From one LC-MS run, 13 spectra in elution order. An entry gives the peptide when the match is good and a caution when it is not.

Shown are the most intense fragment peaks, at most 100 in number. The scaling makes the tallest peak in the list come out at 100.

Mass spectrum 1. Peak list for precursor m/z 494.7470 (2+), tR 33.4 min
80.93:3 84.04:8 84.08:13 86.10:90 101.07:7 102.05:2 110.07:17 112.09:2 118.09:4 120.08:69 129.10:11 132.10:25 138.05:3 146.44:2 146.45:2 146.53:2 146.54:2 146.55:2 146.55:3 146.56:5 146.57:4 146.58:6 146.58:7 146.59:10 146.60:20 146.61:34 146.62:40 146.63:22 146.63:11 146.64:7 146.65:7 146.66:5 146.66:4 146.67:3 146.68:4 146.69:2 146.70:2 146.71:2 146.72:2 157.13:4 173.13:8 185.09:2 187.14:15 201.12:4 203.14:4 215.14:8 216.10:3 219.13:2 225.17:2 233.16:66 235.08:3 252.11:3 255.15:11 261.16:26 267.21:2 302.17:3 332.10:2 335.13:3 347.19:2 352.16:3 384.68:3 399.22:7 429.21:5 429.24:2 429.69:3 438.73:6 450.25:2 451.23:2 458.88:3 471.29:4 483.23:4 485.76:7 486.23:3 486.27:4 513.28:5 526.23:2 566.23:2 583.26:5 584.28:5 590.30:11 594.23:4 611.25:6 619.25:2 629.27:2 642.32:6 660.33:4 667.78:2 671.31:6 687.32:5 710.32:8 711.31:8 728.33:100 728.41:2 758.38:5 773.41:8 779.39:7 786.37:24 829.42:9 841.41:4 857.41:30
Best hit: FIGSTNNHV
Reliability: confident, 99%
Molecular formula: C43H65N13O14 | Precursor error: +2.1 ppm
Peak labels:
L/I immonium	86.10
H immonium	110.07
y1	118.09
F immonium	120.08
internal TN	216.10
a2	233.16
internal NH	252.11
y2	255.15
b2	261.16
y3-17	352.16
y4	483.23
precursor-17(2+)	486.23
y5	584.28
y6	671.31
y7-18	710.32
y7-17	711.31
y7	728.33
y8	841.41

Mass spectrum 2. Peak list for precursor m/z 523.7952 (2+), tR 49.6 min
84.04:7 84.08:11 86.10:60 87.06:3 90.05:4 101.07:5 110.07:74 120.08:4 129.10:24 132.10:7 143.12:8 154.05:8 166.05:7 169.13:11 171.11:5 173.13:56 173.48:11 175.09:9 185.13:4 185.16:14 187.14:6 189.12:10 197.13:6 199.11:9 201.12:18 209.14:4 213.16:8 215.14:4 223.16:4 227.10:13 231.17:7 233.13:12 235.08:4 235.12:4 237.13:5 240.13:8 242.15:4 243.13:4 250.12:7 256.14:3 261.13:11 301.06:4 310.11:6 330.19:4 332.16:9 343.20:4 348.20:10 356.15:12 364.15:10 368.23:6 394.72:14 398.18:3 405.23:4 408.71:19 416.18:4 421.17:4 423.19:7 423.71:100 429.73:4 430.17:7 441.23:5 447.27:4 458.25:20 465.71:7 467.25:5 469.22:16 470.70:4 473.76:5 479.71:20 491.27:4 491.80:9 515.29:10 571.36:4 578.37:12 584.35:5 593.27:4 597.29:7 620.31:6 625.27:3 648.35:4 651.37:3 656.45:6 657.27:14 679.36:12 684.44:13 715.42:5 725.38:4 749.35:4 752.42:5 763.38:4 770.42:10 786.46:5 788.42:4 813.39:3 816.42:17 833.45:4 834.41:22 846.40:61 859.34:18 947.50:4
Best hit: M(ox)LAHPLHVI
Reliability: confident, 99%
Molecular formula: C48H79N13O11S | Precursor error: +1.5 ppm
Peak labels:
L/I immonium	86.10
H immonium	110.07
y1	132.10
b2-64	197.13
y2	231.17
a2	233.13
b4(2+)	235.12
b2	261.13
b3	332.16
internal HPL	348.20
y3	368.23
b4-64	405.23
b7(2+)	408.71
a4	441.23
internal PLHV	447.27
b8(2+)	458.25
b4	469.22
precursor-64(2+)	491.80
y5	578.37
a6	651.37
b6	679.36
y6	715.42
b7-64	752.42
y7	786.46
a7	788.42
b7	816.42
Another precursor seems to contribute: VLADM(ox)RGVGL [z=2] - y2 189.12, b2 213.16, y6 648.35, y7 763.38, y8 834.41, y9 947.50

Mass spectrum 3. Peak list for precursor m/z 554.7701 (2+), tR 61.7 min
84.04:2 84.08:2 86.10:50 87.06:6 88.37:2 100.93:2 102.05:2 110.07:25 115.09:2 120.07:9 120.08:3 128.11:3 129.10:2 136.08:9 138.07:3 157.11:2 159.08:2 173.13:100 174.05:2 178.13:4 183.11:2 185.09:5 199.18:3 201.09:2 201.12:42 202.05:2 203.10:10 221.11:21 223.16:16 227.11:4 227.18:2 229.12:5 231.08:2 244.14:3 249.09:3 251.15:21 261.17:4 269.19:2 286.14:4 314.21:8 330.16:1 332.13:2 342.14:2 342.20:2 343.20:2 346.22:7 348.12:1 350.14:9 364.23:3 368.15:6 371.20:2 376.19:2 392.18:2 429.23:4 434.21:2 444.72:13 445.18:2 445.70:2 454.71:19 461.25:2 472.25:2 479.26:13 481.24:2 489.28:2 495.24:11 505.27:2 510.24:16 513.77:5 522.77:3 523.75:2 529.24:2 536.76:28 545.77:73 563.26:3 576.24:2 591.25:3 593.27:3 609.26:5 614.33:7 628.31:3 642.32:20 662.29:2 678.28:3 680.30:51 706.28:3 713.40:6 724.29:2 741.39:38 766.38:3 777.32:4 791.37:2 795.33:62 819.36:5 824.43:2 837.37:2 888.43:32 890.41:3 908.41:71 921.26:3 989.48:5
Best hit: HLLDYVM(ox)TT
Reliability: confident, 99%
Molecular formula: C49H77N11O16S | Precursor error: -1.3 ppm
Peak labels:
L/I immonium	86.10
y1-18	102.05
H immonium	110.07
y1	120.07
Y immonium	136.08
internal LL-28	199.18
internal LD-28	201.12
y2-18	203.10
y2	221.11
a2	223.16
internal LL	227.18
internal LD	229.12
internal M(ox)T-18	231.08
internal M(ox)T	249.09
b2	251.15
internal LLD	342.20
b3-18	346.22
y3-18	350.14
b3	364.23
y3	368.15
b6(2+)	371.20
internal LDY	392.18
b7(2+)	444.72
b4-18	461.25
b4	479.26
b8(2+)	495.24
internal LLDY	505.27
precursor-64(2+)	522.77
precursor-18(2+)	545.77
a5	614.33
b5	642.32
a6	713.40
b6	741.39
b7-64	824.43
b7	888.43
b8	989.48

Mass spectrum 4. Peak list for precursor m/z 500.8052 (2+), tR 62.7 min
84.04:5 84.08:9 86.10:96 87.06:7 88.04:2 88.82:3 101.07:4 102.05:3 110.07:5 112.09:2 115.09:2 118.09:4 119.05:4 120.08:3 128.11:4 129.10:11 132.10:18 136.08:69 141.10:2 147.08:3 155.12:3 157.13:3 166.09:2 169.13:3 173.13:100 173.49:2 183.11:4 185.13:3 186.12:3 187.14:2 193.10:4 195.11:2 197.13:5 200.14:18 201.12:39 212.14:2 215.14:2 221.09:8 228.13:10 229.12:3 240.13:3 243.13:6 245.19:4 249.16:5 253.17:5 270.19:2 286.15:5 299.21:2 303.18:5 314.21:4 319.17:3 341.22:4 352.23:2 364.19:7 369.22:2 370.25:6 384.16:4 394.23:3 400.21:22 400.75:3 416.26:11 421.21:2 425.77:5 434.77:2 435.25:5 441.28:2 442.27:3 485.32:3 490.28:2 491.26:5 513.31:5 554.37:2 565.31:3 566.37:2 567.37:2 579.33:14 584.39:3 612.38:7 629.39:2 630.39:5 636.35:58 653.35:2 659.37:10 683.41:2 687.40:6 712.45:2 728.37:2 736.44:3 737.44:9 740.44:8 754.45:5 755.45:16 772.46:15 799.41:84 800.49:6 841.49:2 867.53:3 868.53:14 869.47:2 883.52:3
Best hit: SLLAQKIEV
Reliability: unlikely, 35%
Peak labels:
E-18 immonium	84.04
K-17 immonium	84.08
L/I immonium	86.10
Q immonium	101.07
E immonium	102.05
y1	118.09
a2	173.13
b2-18	183.11
b2	201.12
y2-18	229.12
b3	314.21
internal QKI	370.25
y7(2+)	400.75
internal LAQK	441.28
b8(2+)	442.27
y6	687.40
y7	800.49
b8	883.52
Another precursor seems to contribute: SLYGYLRGA [z=2] - y2 147.08, y3 303.18, b3 364.19, y4 416.26, b4 421.21, y5 579.33, y6 636.35, y7 799.41

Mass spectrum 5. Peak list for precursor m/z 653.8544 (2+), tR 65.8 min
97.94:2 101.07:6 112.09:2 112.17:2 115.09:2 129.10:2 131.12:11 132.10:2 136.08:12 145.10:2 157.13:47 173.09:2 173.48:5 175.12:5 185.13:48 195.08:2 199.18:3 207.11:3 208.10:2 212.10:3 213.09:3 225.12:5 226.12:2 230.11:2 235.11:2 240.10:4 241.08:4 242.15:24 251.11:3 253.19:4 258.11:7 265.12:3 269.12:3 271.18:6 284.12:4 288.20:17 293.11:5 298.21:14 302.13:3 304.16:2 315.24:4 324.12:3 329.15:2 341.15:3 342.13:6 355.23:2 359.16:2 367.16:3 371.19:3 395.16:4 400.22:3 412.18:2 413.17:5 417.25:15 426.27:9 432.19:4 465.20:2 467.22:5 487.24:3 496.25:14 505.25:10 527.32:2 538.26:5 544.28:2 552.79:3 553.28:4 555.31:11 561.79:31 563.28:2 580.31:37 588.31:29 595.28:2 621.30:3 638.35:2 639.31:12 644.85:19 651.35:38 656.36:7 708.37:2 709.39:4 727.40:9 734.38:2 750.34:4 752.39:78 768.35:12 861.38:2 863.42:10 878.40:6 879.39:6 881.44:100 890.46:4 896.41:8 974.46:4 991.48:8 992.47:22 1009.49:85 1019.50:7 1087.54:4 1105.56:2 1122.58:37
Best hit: ALLQETAYERL
Reliability: confident, 99%
Molecular formula: C58H95N15O19 | Precursor error: +1.1 ppm
Peak labels:
Q immonium	101.07
R-17 immonium	112.09
y1	132.10
Y immonium	136.08
internal TA-28	145.10
a2	157.13
internal TA	173.09
b2	185.13
internal AY-28	207.11
internal QE-28	230.11
internal AY	235.11
internal QE-18	240.10
internal LQ	242.15
internal QE	258.11
internal YE-28	265.12
y2-17	271.18
internal ETA-18	284.12
y2	288.20
internal YE	293.11
b3	298.21
internal ETA	302.13
internal QET-18	341.15
internal LLQ	355.23
internal QET	359.16
internal LQE	371.19
y3-17	400.22
y3	417.25
b4	426.27
internal ETAY	465.20
y8-18(2+)	496.25
y8(2+)	505.25
a5	527.32
y9-18(2+)	552.79
y9-17(2+)	553.28
b5	555.31
y9(2+)	561.79
y4-17	563.28
y4	580.31
b10(2+)	588.31
b6-18	638.35
precursor-18(2+)	644.85
y5	651.35
b6	656.36
b7-18	709.39
b7	727.40
y6-18	734.38
y6	752.39
y7-18	863.42
y7	881.44
b8	890.46
y8-18	991.48
y8-17	992.47
y8	1009.49
b9	1019.50
y9-17	1105.56
y9	1122.58

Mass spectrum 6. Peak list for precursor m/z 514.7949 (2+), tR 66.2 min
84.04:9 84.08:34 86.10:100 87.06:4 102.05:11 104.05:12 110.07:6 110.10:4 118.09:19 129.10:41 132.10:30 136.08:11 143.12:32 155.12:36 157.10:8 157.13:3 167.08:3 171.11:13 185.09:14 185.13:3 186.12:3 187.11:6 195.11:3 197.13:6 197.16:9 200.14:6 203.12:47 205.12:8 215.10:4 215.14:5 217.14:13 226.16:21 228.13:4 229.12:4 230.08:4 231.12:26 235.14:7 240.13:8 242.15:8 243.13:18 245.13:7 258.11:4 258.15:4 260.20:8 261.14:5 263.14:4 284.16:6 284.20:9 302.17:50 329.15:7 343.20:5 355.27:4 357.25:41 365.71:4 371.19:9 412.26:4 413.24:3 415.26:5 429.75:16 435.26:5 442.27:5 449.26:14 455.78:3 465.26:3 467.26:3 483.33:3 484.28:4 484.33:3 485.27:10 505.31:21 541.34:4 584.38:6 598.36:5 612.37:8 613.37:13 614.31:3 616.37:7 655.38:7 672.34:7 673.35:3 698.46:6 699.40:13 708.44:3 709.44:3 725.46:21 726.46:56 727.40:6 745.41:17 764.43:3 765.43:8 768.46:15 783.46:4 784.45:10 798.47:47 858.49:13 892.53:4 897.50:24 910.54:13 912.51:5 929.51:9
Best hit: VMVDNIPKL
Reliability: confident, 99%
Molecular formula: C46H81N11O13S | Precursor error: +1.6 ppm
Peak labels:
K-17 immonium	84.08
L/I immonium	86.10
N immonium	87.06
M immonium	104.05
y1	132.10
a2	203.12
b2	231.12
y2	260.20
internal VDN	329.15
y3	357.25
y8(2+)	465.26
y5	584.38
b6	672.34
y6	699.40
y7	798.47
y8	929.51
Another precursor seems to contribute: GLIEKNIEL [z=2] - b2 171.11, y2 261.14, b3 284.20, b4 413.24, b5 541.34, y5 616.37, b6 655.38, y6 745.41, b7 768.46, y7 858.49, b8 897.50

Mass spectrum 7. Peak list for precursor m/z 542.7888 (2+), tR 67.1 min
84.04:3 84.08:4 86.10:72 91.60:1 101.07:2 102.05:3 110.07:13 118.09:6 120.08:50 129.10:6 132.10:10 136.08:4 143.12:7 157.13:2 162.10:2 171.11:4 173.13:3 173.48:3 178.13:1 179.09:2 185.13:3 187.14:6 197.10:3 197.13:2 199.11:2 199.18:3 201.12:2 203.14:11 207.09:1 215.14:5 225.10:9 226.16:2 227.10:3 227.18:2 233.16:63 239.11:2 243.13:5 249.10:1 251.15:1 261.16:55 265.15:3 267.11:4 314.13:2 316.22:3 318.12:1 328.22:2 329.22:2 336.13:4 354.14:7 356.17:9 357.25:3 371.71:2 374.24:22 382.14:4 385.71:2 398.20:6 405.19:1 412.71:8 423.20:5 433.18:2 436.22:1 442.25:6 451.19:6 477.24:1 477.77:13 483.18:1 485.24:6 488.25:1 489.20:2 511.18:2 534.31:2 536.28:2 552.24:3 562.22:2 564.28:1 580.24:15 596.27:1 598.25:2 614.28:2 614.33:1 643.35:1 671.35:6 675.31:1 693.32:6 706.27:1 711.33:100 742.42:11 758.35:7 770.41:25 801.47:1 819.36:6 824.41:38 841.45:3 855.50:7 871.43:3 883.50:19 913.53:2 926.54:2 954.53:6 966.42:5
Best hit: FIIPESHEI
Reliability: probable, 95%
Molecular formula: C51H77N11O15 | Precursor error: +2.8 ppm
Peak labels:
E-18 immonium	84.04
L/I immonium	86.10
E immonium	102.05
H immonium	110.07
F immonium	120.08
y1	132.10
internal SH-28	197.10
internal PE-28	199.11
internal II-28	199.18
internal SH-18	207.09
internal SH	225.10
internal PE	227.10
internal II	227.18
a2	233.16
internal HE-28	239.11
y2-18	243.13
internal HE-18	249.10
b2	261.16
internal HE	267.11
internal PES	314.13
internal ESH-18	336.13
internal ESH	354.14
y6(2+)	356.17
b3	374.24
y3	398.20
internal PESH	451.19
b8(2+)	477.24
internal ESHE	483.18
y4	485.24
internal PESHE	580.24
y5-18	596.27
y5	614.28
y6-18	693.32
y6	711.33

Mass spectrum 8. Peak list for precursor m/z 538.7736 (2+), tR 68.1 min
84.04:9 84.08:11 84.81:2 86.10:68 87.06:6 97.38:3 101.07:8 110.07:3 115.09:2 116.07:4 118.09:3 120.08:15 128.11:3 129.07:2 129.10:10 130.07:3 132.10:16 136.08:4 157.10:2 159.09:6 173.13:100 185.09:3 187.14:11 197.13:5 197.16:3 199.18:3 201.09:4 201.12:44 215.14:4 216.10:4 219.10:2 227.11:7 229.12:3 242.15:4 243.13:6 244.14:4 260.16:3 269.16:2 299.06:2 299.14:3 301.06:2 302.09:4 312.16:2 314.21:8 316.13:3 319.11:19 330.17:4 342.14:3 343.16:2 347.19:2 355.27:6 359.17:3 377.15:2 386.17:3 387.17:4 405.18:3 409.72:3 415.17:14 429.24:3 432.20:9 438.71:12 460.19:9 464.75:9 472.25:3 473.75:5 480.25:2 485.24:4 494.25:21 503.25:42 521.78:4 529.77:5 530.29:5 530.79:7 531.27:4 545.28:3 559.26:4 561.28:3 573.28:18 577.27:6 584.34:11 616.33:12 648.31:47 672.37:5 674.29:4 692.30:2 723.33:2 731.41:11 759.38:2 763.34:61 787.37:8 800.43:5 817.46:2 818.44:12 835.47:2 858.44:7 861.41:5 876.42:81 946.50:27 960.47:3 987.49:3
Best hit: SLLDSRWEA
Reliability: confident, 99%
Molecular formula: C47H73N13O16 | Precursor error: +2.6 ppm
Peak labels:
E-18 immonium	84.04
L/I immonium	86.10
W immonium	159.09
a2	173.13
y2-18	201.09
b2	201.12
y2	219.10
internal LD	229.12
internal SR	244.14
b3	314.21
internal WE	316.13
internal DSR	359.17
y3	405.18
b4	429.24
y7(2+)	438.71
internal LDSR	472.25
b8-18(2+)	485.24
b8(2+)	494.25
precursor-18(2+)	529.77
internal SRWE	559.26
y4	561.28
y5	648.31
b6	672.37
y6	763.34
y7	876.42
b8	987.49
Another precursor seems to contribute: KLINDFSQI [z=2] - y1 132.10, y2 260.16, y3 347.19, b3 355.27, b5 584.34, y6 723.33, b6 731.41, b7 818.44, b8 946.50

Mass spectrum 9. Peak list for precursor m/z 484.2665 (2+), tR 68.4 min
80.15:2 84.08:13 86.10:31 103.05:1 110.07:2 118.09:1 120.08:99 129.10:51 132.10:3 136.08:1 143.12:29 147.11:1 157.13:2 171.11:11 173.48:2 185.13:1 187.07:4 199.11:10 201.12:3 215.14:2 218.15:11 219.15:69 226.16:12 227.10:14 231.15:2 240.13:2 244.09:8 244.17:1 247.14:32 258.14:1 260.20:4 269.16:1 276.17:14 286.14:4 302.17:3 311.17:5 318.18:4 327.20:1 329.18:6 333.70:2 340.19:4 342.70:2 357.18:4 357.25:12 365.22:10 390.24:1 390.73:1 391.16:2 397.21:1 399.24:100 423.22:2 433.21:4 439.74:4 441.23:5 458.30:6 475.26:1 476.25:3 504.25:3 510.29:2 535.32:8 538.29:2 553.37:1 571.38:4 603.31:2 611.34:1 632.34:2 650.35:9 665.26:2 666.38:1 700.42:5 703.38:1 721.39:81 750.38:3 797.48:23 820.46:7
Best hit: FVADGIFKA
Reliability: confident, 99%
Molecular formula: C47H70N10O12 | Precursor error: +1.0 ppm
Peak labels:
K-17 immonium	84.08
L/I immonium	86.10
F immonium	120.08
internal AD	187.07
y2-17	201.12
y2	218.15
a2	219.15
internal ADG	244.09
b2	247.14
internal FK	276.17
internal VAD	286.14
b3	318.18
internal ADGI	357.18
y3	365.22
b4	433.21
b8(2+)	439.74
precursor-18(2+)	475.26
y5	535.32
b6	603.31
y6-18	632.34
y6	650.35
y7-18	703.38
y7	721.39
b7	750.38
y8	820.46
Another precursor seems to contribute: GLPEITPKL [z=2] - y1 132.10, b2 171.11, y2 260.20, y3 357.25, b4 397.21, y4 458.30, b5 510.29, y5 571.38, b6 611.34, y6 700.42, y7 797.48

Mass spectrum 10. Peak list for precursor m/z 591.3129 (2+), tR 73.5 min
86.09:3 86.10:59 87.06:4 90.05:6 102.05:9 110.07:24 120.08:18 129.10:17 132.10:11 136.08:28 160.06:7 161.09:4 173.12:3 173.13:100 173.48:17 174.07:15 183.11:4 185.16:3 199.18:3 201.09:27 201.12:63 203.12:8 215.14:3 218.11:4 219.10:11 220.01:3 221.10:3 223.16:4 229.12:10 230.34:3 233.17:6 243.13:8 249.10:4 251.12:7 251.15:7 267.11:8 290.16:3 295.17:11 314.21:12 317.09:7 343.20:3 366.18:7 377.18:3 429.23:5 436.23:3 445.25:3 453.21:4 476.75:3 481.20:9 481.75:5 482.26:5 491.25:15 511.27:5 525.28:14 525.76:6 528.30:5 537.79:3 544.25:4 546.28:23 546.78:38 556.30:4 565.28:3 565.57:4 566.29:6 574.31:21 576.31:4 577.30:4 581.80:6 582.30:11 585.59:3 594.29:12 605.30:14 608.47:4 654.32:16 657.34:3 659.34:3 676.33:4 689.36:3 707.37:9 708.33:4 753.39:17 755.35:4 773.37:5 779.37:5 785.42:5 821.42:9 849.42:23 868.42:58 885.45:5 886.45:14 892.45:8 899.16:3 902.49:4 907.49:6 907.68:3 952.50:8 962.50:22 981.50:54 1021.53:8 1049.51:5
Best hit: SLLDVEHLGGAA
Reliability: confident, 99%
Molecular formula: C51H84N14O18 | Precursor error: +2.1 ppm
Peak labels:
L/I immonium	86.10
y1	90.05
E immonium	102.05
H immonium	110.07
y2	161.09
a2	173.13
b2-18	183.11
b2	201.12
y3	218.11
internal HL-28	223.16
internal LD	229.12
internal EH-18	249.10
internal HL	251.15
internal EH	267.11
b3	314.21
internal VEH	366.18
b4	429.23
b8-18(2+)	445.25
internal DVEH	481.20
y10(2+)	491.25
b10(2+)	511.27
y6	525.28
b5	528.30
b11-18(2+)	537.79
b11(2+)	546.78
precursor-18(2+)	582.30
y7	654.32
b6	657.34
y8	753.39
y9	868.42
b8	907.49
y10	981.50
b10	1021.53

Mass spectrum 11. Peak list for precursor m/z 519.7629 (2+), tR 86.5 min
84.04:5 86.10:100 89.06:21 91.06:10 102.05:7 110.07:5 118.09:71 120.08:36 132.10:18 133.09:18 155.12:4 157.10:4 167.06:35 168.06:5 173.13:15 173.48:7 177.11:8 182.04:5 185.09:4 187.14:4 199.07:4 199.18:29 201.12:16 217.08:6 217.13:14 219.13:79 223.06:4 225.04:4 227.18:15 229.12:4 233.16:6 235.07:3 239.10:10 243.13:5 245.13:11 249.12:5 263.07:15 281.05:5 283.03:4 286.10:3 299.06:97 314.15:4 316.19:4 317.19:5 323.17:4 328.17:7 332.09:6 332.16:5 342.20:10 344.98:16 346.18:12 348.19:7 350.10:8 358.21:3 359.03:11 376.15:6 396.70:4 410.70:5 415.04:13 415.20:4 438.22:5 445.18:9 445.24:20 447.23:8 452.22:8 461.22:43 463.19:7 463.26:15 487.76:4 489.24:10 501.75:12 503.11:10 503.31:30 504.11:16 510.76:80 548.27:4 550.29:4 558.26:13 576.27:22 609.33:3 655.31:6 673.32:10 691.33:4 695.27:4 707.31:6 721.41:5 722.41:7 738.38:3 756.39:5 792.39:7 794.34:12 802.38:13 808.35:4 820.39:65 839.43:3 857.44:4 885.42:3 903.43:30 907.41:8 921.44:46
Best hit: ILDM(ox)SPFTV
Reliability: confident, 99%
Molecular formula: C47H75N9O15S | Precursor error: +0.9 ppm
Peak labels:
L/I immonium	86.10
y1	118.09
F immonium	120.08
internal SP-28	157.10
internal SP	185.09
a2	199.18
y2-18	201.12
internal PF-28	217.13
y2	219.13
b2	227.18
internal LD	229.12
internal M(ox)S	235.07
internal PF	245.13
internal FT	249.12
internal DM(ox)	263.07
internal SPF-18	314.15
internal PFT-18	328.17
internal DM(ox)S-18	332.09
internal SPF	332.16
b3	342.20
internal PFT	346.18
y3-18	348.19
internal DM(ox)S	350.10
internal LDM(ox)	376.15
y4-18	445.24
internal LDM(ox)S	463.19
y4	463.26
precursor-64(2+)	487.76
b4	489.24
precursor-18(2+)	510.76
a5	548.27
y5	550.29
b5-18	558.26
b5	576.27
b6-64	609.33
b6-18	655.31
b6	673.32
b7-64	756.39
a7	792.39
y7-18	794.34
b7-18	802.38
b7	820.39
b8-64	857.44
b8-18	903.43
b8	921.44

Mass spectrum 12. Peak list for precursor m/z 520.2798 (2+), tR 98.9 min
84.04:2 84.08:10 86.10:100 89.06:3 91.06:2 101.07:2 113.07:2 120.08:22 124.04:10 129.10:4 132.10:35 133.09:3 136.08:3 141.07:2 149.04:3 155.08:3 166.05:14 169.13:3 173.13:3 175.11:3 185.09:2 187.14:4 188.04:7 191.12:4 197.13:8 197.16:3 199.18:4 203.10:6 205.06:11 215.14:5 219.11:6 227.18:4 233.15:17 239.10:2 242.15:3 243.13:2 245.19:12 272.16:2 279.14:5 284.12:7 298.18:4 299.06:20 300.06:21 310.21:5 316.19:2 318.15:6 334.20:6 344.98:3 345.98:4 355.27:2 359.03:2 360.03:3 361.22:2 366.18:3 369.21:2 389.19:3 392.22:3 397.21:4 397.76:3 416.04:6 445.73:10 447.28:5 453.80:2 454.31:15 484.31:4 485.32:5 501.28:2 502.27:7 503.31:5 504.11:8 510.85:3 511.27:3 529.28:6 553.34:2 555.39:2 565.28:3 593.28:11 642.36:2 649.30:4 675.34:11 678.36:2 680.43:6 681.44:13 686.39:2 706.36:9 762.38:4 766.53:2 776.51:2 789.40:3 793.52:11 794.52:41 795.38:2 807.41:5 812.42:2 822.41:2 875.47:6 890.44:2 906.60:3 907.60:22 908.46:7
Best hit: GM(ox)LAGFITTL
Reliability: confident, 99%
Molecular formula: C47H78N10O14S | Precursor error: +3.0 ppm
Peak labels:
L/I immonium	86.10
F immonium	120.08
y1	132.10
b2-64	141.07
b2	205.06
y2-18	215.14
y2	233.15
internal LAG	242.15
y3-18	316.19
b3	318.15
y3	334.20
b4	389.19
y4	447.28
precursor-18(2+)	511.27
b6-64	529.28
a6	565.28
b6	593.28
b7-64	642.36
a7	678.36
b7	706.36
b8-18	789.40
b8	807.41
b9-18	890.44
b9	908.46
Another precursor seems to contribute: KLLEPVLLL [z=2] - y2 245.19, b3 355.27, b4 484.31, b6 680.43, b7 793.52, b8 906.60

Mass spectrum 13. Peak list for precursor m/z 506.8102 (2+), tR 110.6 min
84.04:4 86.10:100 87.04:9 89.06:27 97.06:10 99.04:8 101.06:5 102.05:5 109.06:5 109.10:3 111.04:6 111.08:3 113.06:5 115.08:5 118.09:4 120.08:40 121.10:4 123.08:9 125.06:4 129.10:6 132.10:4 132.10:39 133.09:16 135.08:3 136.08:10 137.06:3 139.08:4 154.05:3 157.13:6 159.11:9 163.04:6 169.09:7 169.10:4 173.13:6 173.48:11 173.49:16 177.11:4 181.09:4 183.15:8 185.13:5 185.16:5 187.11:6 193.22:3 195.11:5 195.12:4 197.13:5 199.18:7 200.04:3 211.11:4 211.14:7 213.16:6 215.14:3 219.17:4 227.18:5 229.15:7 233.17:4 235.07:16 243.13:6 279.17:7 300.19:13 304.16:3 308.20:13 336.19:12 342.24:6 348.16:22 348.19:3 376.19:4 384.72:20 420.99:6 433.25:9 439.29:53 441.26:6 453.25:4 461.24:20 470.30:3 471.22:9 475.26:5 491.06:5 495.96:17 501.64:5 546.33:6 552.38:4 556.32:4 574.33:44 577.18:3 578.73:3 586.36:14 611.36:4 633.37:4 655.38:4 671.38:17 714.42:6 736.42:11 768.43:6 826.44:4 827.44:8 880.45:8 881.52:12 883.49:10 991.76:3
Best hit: SM(ox)LILPPLL
Reliability: confident, 99%
Molecular formula: C48H85N9O12S | Precursor error: +2.0 ppm
Peak labels:
L/I immonium	86.10
y1	132.10
y2-18	227.18
b2	235.07
internal LPP	308.20
y3	342.24
b3	348.16
a4	433.25
y4	439.29
b4	461.24
a5	546.33
y5	552.38
b5-18	556.32
b5	574.33
b6	671.38
b7	768.43
b8	881.52

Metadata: The sample was sourced from Homo sapiens. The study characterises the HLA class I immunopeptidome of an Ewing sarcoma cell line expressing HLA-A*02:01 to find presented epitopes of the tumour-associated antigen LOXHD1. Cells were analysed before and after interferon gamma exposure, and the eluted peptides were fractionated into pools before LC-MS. Conditions of this sample: run type: fraction series; strain: SK-N-MC expressing HLA-A*02:01; material: cells; health: Ewing sarcoma; treatment: interferon gamma; dose: 100 IU/mL; time: 24 h; extract: HLA class I peptides (bb7.2 immunoprecipitation); fraction: 2. The workflow contained no protease digestion step. MS2 spectra: HCD, acquired on Orbitrap Fusion.